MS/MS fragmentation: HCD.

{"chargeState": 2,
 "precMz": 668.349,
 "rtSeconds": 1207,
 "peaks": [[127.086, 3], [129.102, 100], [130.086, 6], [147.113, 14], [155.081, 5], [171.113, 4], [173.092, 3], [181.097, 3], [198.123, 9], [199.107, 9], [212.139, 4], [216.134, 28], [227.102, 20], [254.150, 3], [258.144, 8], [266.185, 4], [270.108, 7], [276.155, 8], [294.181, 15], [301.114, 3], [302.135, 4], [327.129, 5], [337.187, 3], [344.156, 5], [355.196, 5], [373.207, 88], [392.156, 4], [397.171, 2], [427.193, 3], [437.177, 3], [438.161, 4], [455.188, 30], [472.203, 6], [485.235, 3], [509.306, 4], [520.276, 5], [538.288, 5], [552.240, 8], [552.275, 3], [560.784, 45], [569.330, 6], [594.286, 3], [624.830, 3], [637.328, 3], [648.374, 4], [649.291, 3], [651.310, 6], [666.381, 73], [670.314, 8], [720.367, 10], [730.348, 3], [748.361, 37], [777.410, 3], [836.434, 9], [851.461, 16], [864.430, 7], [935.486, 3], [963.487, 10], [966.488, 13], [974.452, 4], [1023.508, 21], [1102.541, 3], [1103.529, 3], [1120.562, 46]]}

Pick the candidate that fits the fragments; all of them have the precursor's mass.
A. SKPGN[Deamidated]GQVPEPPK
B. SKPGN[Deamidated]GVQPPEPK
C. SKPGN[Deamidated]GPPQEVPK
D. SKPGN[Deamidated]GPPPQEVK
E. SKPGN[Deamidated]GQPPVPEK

Final answer: E, SKPGN[Deamidated]GQPPVPEK.

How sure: near certain
Peak annotations:
127.086,int(PG-CO)
129.102,y1-H2O
130.086,y1-NH3
147.113,y1
155.081,int(PG)
198.123,b2-H2O
199.107,b2-NH3
216.134,b2
227.102,int(PE)
258.144,y2-H2O
270.108,int(PGN[Deamidated])
276.155,y2
294.181,int(PPV)
301.114,int(N[Deamidated]GQ)
327.129,int(PGN[Deamidated]G)
355.196,y3-H2O
373.207,y3
455.188,int(PGN[Deamidated]GQ)
485.235,b5
520.276,int(PPVPE)
552.240,int(PGN[Deamidated]GQP)
552.275,y11-NH3²⁺
560.784,y11²⁺
569.330,y5
624.830,y12²⁺
648.374,y6-H2O
666.381,y6
670.314,b7
777.410,y7-NH3
851.461,y8
963.487,b10
966.488,y9
1023.508,y10
1102.541,y11-H2O
1103.529,y11-NH3
1120.562,y11